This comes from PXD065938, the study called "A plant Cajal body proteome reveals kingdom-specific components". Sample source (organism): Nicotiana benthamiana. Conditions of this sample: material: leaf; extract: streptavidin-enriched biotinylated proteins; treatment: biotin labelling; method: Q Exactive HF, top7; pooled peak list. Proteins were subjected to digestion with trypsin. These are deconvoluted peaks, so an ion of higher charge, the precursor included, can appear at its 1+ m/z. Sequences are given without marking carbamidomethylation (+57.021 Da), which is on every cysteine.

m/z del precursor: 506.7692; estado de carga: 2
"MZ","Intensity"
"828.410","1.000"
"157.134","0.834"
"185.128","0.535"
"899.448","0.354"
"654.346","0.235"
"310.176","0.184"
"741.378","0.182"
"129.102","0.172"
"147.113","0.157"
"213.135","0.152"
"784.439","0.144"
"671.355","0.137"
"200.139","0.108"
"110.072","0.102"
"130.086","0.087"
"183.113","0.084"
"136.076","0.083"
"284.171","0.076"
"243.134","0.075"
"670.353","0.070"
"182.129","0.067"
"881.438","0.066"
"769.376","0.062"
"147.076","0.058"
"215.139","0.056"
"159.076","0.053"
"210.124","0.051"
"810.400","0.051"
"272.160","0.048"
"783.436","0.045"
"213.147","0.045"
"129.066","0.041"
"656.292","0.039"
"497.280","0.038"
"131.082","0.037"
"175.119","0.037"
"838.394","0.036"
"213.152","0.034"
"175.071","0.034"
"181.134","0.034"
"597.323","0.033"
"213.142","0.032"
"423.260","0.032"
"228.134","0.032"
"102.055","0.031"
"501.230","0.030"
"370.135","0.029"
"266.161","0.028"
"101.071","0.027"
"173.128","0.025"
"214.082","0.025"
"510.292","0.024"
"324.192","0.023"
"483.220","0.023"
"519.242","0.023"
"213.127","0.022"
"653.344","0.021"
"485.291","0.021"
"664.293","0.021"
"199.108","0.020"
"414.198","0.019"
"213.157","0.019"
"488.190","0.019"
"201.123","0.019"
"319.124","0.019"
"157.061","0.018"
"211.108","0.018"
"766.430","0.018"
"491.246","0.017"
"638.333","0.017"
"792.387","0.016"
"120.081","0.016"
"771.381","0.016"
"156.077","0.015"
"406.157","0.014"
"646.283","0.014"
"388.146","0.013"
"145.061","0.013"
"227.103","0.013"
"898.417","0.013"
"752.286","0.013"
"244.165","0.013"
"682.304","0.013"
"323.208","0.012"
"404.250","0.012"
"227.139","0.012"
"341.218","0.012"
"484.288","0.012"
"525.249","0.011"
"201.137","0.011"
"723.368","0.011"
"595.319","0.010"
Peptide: LASSGSSIYK
Estimated probability: 99%
Alternative assignments: none close
Precursor mass error: +0.2 ppm; Intensity explained: 67%; Bonds covered: 9 of 9; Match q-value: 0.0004; Residues the ladder does not order: none
Assignments:
129.102	y1-H2O
130.086	y1-NH3
131.082	int(AS-CO)
136.076	immonium Y
145.061	int(SG)
147.076	int(SS-CO)
147.113	y1
157.061	int(SS-H2O)
157.134	a2
159.076	int(AS)
173.128	int(SI-CO)
175.071	int(SS)
183.113	int(SI-H2O)
185.128	b2
201.123	int(SI)
244.165	a3
272.160	b3
310.176	y2
319.124	int(SSGS)
423.260	y3
510.292	y4
597.323	y5
654.346	y6
723.368	y7-H2O
741.378	y7
810.400	y8-H2O
828.410	y8
881.438	y9-H2O
899.448	y9